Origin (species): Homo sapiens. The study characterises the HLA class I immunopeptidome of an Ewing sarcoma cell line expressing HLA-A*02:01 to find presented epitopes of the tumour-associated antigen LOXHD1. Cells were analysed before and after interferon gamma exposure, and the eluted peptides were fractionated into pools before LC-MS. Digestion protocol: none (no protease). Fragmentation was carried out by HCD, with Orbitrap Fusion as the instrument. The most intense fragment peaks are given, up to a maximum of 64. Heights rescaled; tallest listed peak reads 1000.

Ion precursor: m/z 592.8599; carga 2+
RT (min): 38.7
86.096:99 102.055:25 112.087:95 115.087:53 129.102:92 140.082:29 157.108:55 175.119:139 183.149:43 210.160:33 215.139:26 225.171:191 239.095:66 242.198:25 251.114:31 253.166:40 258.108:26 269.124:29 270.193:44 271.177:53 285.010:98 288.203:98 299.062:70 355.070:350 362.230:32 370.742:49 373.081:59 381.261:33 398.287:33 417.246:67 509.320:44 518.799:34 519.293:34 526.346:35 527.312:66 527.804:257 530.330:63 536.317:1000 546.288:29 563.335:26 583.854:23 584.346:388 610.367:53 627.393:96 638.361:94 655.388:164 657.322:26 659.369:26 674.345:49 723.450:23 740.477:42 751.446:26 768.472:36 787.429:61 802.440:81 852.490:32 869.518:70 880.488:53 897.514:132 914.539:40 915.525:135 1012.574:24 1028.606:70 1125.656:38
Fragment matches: none made
Peptide: no peptide assigned